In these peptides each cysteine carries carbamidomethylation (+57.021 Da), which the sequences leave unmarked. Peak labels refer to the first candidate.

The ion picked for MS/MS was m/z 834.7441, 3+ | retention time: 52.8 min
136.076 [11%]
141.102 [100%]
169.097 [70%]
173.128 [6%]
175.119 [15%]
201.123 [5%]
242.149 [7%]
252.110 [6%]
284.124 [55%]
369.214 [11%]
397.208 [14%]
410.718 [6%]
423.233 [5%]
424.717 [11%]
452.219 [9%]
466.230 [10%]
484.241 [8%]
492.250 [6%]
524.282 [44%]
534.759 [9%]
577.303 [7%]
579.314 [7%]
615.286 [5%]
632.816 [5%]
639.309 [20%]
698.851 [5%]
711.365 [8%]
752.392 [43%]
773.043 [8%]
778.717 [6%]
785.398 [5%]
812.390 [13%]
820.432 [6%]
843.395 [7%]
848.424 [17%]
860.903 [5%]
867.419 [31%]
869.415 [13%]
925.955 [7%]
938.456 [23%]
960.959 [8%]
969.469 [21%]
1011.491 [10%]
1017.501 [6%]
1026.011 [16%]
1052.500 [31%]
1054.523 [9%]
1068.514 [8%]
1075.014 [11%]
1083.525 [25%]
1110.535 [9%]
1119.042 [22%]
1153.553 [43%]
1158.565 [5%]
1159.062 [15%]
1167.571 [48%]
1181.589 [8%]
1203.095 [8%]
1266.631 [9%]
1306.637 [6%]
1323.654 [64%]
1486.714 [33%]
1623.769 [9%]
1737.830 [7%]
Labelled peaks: 136.08 -> Y immonium, 141.10 -> a(2), 169.10 -> b(2), 173.13 -> internal LS-28, 175.12 -> y(1), 201.12 -> internal LS, 252.11 -> internal NH, 284.12 -> internal PAD, 397.21 -> internal PADL, 423.23 -> y(3), 452.22 -> b(5), 484.24 -> internal PADLS, 524.28 -> y(4), 639.31 -> y(5), 752.39 -> y(6), 778.72 -> y(21)(3+), 812.39 -> y(14)(2+), 860.90 -> y(15)-17(2+), 867.42 -> y(7), 869.42 -> y(15)(2+), 925.96 -> y(16)(2+), 938.46 -> y(8), 960.96 -> y(17)-17(2+), 969.47 -> y(17)(2+), 1017.50 -> y(18)-17(2+), 1026.01 -> y(18)(2+), 1052.50 -> y(9), 1075.01 -> y(19)-17(2+), 1083.53 -> y(19)(2+), 1110.54 -> y(20)-17(2+), 1119.04 -> y(20)(2+), 1153.55 -> y(10), 1158.57 -> y(21)-18(2+), 1159.06 -> y(21)-17(2+), 1167.57 -> y(21)(2+), 1203.10 -> y(22)(2+), 1266.63 -> y(11), 1306.64 -> y(12)-17, 1323.65 -> y(12), 1486.71 -> y(13), 1623.77 -> y(14), 1737.83 -> y(15)
Leading candidate: PAPADLSINHYGLTNADLDTTFR, probability 0.99
Error: -3.3 ppm
Matched intensity: 84%
Order not shown by the fragments: T21-F22

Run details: Cleavage enzyme: trypsin. How were the spectra acquired? On Q Exactive Plus, using HCD.